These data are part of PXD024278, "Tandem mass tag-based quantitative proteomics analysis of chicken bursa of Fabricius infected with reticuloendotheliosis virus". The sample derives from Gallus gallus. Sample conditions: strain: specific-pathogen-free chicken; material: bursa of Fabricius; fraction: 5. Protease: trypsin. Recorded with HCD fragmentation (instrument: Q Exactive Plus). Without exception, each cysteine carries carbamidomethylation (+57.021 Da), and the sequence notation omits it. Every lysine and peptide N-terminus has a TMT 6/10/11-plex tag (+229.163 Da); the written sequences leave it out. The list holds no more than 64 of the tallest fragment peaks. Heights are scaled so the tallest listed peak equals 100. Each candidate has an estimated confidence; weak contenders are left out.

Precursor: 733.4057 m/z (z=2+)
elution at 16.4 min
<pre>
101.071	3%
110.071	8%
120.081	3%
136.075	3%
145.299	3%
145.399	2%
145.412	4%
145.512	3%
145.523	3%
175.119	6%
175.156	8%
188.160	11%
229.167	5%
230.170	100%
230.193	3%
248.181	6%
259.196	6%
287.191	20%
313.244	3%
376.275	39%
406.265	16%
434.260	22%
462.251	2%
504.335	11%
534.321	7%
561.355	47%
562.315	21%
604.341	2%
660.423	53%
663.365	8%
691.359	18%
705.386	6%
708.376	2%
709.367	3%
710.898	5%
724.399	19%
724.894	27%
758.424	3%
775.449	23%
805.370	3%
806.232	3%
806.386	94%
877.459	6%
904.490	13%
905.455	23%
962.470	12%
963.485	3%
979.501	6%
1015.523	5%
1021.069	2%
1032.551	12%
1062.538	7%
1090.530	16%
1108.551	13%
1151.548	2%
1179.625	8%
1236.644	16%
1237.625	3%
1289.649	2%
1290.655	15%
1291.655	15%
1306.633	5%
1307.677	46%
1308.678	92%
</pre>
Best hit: GFQEDVGQK, 99%
Mods: only the fixed ones
Elemental formula: C59[13C]8H106N14[15N]2O20
Bonds covered: 8 of 8
Source protein: Beta-galactoside alpha-2,6-sialyltransferase 1 (ST6GAL1, Q92182)
Residues: 224-232
Observed mass: 1464.797 Da
Explained peaks:
230.170  cleaved tag
806.386  b5
660.423  y4
561.355  y3
376.275  y1
724.894  prec-NH3²⁺
905.455  b6
775.449  y5
434.260  b2
562.315  b3
287.191  b1
724.399  prec-H2O²⁺
691.359  b4
1090.530  b8
406.265  a2
904.490  y6
962.470  b7
1032.551  y7
504.335  y2
1179.625  y8
663.365  a4
1062.538  a8
534.321  a3
259.196  a1
877.459  a6
1015.523  y7-NH3
101.071  imm. Q
120.081  imm. F
758.424  y5-NH3